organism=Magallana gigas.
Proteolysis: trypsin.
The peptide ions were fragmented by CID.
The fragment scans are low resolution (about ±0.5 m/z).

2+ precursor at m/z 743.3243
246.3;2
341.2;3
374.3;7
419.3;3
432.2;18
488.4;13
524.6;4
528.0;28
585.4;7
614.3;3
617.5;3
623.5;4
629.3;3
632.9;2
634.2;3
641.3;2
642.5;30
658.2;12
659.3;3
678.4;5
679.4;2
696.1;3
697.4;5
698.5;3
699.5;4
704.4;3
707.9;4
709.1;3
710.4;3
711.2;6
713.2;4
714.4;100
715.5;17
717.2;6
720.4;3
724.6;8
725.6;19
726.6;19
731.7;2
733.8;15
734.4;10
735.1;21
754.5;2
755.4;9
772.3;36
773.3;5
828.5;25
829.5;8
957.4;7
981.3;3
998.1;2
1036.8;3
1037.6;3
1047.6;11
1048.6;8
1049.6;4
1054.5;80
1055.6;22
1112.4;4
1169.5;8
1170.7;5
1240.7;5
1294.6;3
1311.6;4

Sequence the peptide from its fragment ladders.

The 2+ precursor ion, m/z 743.3243, has neutral mass 1484.634 Da.

Beginning at water plus a proton (19.018), read the y ions from the C-terminus:
y2 246.3: +227.3 = a gap that fits A + R, or K/Q + V, or L/I + N (order open)
y3 374.3: +128.0 = K/Q
y4 488.4: +114.1 = N
y5 617.5: +129.1 = E
y6 714.4: +96.9 = P
y7 828.5: +114.1 = N
y8 957.4: +128.9 = E
y9 1054.5: +97.1 = P
y10 1169.5: +115.0 = D
MH+ minus the last y ion: 316.1 = a gap (residues unknown)

b ions read from the N-terminal end; the starting point is a proton (1.007):
b? 432.2: +431.2 = a gap (residues unknown)
b? 658.2: +226.0 = a gap that fits E + P, or L/I + L/I (order open)
b? 772.3: +114.1 = N
b? 1112.4: +340.1 = a gap (residues unknown)
b? 1240.7: +128.3 = K/Q
b? 1311.6: +70.9 = A
Subtracting water and the last b ion from MH+: 156.0 = R

These singly charged ions give only part of the sequence: <gap 316.1>DPENPEN(K/Q)AR.

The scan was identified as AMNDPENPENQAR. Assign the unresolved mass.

Gap 316.1 -> AMN (316.121)
Whole peptide: calculated 1484.631 Da, measured 1484.634.

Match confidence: 0.99
Assigned peaks: 246.3: y2 | 374.3: y3 | 488.4: y4 | 617.5: y5 | 714.4: y6 | 828.5: y7 | 957.4: y8 | 1054.5: y9 | 528.0: y9^2 | 1169.5: y10 | 585.4: y10^2 | 642.5: y11^2 | 707.9: y12^2 | 432.2: b4 | 658.2: b6 | 772.3: b7 | 1112.4: b10 | 1240.7: b11 | 1311.6: b12 | 697.4: y6-NH3 | 641.3: b6-NH3 | 755.4: b7-NH3 | 981.3: b9-NH3 | 1294.6: b12-NH3 | 734.4: precursor-H2O^2 | 735.1: precursor-NH3^2 | 659.3: b6 M+1 | 715.5: y6 M+1 | 773.3: b7 M+1 | 829.5: y7 M+1 | 1055.6: y9 M+1 | 1170.7: y10 M+1